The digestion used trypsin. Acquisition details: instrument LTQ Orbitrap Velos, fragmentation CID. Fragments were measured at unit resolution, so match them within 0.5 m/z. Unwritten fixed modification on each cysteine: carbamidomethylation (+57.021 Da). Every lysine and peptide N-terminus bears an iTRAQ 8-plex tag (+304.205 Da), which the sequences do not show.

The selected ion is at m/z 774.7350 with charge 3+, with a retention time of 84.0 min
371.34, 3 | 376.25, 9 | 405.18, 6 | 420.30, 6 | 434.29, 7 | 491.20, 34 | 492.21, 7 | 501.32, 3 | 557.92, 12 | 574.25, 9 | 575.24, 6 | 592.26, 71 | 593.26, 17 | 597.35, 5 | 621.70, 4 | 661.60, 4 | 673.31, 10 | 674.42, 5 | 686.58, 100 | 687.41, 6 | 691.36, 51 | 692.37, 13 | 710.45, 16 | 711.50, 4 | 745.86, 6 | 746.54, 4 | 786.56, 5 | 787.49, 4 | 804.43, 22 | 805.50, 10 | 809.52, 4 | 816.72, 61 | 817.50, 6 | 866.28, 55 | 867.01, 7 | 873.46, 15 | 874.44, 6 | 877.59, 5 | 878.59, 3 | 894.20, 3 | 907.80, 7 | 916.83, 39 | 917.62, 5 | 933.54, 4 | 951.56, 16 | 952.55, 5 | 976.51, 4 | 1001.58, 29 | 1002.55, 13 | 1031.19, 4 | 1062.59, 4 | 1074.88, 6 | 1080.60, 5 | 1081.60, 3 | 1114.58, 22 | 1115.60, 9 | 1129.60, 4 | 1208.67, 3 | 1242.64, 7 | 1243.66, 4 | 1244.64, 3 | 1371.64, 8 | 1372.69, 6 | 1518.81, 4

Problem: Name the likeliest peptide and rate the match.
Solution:
1) EYLYQLQEFLVTDNSR, 0.99

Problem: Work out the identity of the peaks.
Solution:
- 376.25: y3
- 491.20: y4
- 592.26: y5
- 691.36: y6
- 804.43: y7
- 951.56: y8
- 1080.60: y9
- 1208.67: y10
- 434.29: b1
- 597.35: b2
- 710.45: b3
- 873.46: b4
- 1001.58: b5
- 1114.58: b6
- 557.92: b6(2+)
- 1242.64: b7
- 1371.64: b8
- 686.58: b8(2+)
- 1518.81: b9
- 816.72: b10(2+)
- 866.28: b11(2+)
- 916.83: b12(2+)
- 1031.19: b14(2+)
- 574.25: y5-H2O
- 673.31: y6-H2O
- 933.54: y8-H2O
- 492.21: y4 iso1
- 593.26: y5 iso1
- 711.50: b3 iso1
- 805.50: y7 iso1
- 874.44: b4 iso1
- 952.55: y8 iso1
- 1002.55: b5 iso1
- 1081.60: y9 iso1
- 1115.60: b6 iso1
- 1243.66: b7 iso1
- 1372.69: b8 iso1

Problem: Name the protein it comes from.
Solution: Serine/threonine-protein phosphatase 4 regulatory subunit 1 (Ppp4r1, Q8VI02, Rattus norvegicus), residues 740 to 755.

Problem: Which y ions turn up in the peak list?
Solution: y3, y4, y5, y6, y7, y8, y9 and y10.

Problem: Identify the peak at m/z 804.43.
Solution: The peak at m/z 804.43 is y7: the last 7 residues (LVTDNSR), charge 1+.